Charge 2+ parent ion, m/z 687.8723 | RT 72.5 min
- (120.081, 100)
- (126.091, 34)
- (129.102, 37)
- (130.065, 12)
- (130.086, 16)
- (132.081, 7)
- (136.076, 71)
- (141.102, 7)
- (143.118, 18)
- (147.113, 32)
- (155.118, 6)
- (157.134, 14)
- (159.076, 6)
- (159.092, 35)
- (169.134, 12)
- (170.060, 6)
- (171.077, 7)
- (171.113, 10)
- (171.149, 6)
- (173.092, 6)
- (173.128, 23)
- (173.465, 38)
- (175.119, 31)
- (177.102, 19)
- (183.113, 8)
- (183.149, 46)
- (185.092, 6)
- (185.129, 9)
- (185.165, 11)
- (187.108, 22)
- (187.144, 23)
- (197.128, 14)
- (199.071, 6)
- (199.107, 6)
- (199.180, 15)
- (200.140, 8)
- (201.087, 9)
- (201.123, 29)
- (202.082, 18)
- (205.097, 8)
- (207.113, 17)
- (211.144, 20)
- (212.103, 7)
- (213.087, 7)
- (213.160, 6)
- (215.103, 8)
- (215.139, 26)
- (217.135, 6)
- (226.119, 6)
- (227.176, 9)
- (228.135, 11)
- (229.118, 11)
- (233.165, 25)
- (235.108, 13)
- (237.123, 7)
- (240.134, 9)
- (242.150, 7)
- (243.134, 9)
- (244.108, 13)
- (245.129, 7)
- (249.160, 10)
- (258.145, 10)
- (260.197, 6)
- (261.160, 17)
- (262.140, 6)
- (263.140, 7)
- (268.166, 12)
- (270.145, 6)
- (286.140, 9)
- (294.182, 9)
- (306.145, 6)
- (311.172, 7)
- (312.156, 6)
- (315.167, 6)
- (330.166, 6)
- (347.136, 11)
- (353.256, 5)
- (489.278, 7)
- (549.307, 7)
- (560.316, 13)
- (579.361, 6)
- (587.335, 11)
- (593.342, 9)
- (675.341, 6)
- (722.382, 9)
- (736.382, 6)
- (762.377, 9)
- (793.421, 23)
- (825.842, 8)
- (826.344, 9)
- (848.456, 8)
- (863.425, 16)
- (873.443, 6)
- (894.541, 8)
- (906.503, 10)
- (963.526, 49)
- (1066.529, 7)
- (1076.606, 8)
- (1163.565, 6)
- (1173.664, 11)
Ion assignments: 175.119 [y1], 593.342 [y5], 722.382 [y6], 793.421 [y7], 906.503 [y8], 963.526 [y9], 1076.606 [y10], 1173.664 [y11], 587.335 [y11²⁺], 202.082 [b2], 242.150 [internal GLA], 268.166 [internal PLG], 120.081 [immonium F]
Proposed sequence: SNPLGLAEFALSR
Est. probability: 99%
Precursor error: -0.2 ppm
Bond coverage: 8 of 12
Precursor neutral mass: 1373.730 Da
Order not fixed by the main ion series: S1-N2, F9-S12

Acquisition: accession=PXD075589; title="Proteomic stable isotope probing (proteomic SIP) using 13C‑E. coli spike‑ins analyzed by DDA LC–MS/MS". Experimental condition: organism: mouse gut microbiome with Escherichia coli spike-in; material: feces peptides spiked with E. coli peptides; treatment: 13C-labeled E. coli peptide spike-in; dose: 2 atom% 13C. Proteins were digested with trypsin. Which instrument and fragmentation? Orbitrap Fusion and HCD.